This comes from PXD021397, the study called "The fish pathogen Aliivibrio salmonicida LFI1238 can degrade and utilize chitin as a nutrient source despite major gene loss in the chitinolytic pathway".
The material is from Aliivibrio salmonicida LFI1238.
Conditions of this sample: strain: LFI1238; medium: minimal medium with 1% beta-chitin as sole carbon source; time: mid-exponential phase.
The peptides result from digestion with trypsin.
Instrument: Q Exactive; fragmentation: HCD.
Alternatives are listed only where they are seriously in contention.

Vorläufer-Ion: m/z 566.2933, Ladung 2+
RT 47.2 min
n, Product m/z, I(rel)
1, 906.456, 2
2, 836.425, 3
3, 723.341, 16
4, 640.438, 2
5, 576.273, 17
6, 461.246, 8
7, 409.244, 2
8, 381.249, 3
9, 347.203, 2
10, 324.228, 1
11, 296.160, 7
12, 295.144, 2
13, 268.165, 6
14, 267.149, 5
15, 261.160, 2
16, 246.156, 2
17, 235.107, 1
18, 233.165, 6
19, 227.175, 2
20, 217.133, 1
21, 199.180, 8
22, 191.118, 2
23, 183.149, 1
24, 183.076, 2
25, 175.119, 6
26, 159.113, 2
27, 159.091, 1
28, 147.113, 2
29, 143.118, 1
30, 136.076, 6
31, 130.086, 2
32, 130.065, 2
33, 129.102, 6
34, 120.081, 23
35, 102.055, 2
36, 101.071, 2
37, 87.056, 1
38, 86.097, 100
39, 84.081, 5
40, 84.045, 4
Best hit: [Gln->pyro-Glu]-QAILFDNTAR (confidence 99%)
Modified residues: cyclisation to pyroglutamate on the N-terminus
Explained intensity: 83%
Source protein: Catalase (catA, Q3LSM1)
Position in protein: 433-442
Organism: Aliivibrio salmonicida
Measured neutral mass: 1130.572 Da
Annotation: 84.045: a(1) | 86.097: L/I immonium | 87.056: N immonium | 101.071: Q immonium | 120.081: F immonium | 175.119: y(1) | 183.076: b(2) | 199.180: int. IL-CO | 227.175: int. IL | 233.165: int. LF-CO | 246.156: y(2) | 261.160: int. LF | 268.165: a(3) | 296.160: b(3) | 347.203: y(3) | 381.249: a(4) | 409.244: b(4) | 461.246: y(4) | 576.273: y(5) | 723.341: y(6) | 836.425: y(7)